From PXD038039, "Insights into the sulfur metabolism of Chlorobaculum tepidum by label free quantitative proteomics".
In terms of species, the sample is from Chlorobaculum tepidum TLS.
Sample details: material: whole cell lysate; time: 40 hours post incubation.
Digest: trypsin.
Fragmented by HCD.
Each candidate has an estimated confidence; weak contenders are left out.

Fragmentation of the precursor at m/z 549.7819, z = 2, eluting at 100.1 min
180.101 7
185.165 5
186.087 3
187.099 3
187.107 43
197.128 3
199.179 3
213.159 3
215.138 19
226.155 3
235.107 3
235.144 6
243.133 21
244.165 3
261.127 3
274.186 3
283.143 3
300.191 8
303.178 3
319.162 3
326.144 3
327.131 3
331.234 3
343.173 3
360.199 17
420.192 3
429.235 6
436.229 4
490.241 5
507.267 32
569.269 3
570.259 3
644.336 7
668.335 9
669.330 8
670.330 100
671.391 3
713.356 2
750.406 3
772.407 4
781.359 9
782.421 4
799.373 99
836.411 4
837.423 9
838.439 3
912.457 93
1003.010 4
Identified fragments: 303.18 = y2 | 360.20 = y3 | 507.27 = y4 | 670.33 = y5 | 799.37 = y6 | 912.46 = y7 | 187.11 = b2 | 300.19 = b3 | 429.24 = b4 | 343.17 = y3-NH3 | 490.24 = y4-NH3 | 781.36 = y6-H2O | 185.17 = internal-VI-CO | 186.09 = internal-GQ | 213.16 = internal-VI | 215.14 = internal-IE-CO | 243.13 = internal-IE
Putative peptide: SVIEYFGQR
How sure: 99%
Also possible: -
PTMs: none
Monoisotopic mass: 1097.5506 Da
Precursor mass error: -1.2 ppm
Matched intensity: 79%
Cleavages seen: 6 of 8
Protein match: TPR domain protein (CT1998, Q8KB00)
Protein positions: 286-294
Precursor neutral mass: 1097.549 Da